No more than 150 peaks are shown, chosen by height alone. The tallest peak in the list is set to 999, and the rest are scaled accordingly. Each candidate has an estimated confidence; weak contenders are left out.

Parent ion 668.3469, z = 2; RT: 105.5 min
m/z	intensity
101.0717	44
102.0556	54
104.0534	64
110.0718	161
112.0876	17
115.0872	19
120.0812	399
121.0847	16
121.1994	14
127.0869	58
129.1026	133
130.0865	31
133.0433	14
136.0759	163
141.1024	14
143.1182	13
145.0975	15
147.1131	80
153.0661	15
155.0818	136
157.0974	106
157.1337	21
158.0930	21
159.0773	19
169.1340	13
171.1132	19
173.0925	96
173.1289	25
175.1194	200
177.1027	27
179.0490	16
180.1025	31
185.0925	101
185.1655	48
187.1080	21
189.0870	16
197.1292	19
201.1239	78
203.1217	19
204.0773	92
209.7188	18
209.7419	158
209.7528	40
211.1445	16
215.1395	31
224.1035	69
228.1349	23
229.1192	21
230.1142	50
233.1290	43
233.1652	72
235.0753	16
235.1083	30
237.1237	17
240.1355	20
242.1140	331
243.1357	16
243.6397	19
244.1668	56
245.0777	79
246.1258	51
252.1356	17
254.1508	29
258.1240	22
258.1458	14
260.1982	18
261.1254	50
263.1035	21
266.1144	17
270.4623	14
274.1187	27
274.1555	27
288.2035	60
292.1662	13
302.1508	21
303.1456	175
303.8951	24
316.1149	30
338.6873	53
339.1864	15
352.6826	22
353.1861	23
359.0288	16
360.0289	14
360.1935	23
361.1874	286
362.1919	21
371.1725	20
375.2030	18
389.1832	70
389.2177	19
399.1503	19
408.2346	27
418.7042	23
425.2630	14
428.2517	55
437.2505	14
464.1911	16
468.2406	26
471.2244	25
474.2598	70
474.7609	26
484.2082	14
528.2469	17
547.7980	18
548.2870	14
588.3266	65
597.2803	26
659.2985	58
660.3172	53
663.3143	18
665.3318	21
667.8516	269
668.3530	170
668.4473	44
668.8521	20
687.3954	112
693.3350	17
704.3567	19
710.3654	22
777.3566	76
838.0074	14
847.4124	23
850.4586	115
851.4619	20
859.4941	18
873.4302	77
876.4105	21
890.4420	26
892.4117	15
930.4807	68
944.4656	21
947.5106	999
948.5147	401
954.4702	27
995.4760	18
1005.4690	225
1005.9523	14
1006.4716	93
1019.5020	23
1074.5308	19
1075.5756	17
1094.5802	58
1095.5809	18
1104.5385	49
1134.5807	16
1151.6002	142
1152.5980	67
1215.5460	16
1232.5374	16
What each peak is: 175.1194: y1, 288.2035: y2, 425.2630: y3, 588.3266: y4, 687.3954: y5, 850.4586: y6, 947.5106: y7, 474.2598: y7 2+, 1094.5802: y8, 547.7980: y8 2+, 1151.6002: y9, 185.0925: b2, 242.1140: b3, 389.1832: b4, 158.0930: y1-NH3, 408.2346: y3-NH3, 930.4807: y7-NH3, 1134.5807: y9-NH3, 224.1035: b3-H2O, 371.1725: b4-H2O, 157.0974: a2, 361.1874: a4, 127.0869: internal-PG-CO, 155.0818: internal-PG, 233.1290: internal-PY-CO, 261.1254: internal-PY, 302.1508: internal-PGF, 360.1935: internal-PYV, 660.3172: internal-PYVYH, 110.0718: imm H, 112.0876: imm R-NH3, 120.0812: imm F, 136.0759: imm Y, 121.0847: imm F iso1, 362.1919: a4 iso1, 474.7609: y7 2+ iso1, 851.4619: y6 iso1, 948.5147: y7 iso1, 1095.5809: y8 iso1, 1152.5980: y9 iso1
Match: SPGFPYVYHIR, 0.99
Mods: none | Elemental formula: C65H90N16O15 | Theoretical neutral mass: 1334.6772 Da | Precursor mass error: +1.6 ppm | Intensity explained: 53% | Bonds covered: 9 of 10 | Taxon: Homo sapiens | Observed mass: 1334.679 Da | Order not fixed by the main ion series: S1-P2

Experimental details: Sample organism: Homo sapiens. Sample conditions: material: stimulated saliva; extract: LysC and trypsin digest; method: nano-LC C18 reversed phase, Q Exactive HF, top12 DDA HCD. The data were collected using HCD fragmentation.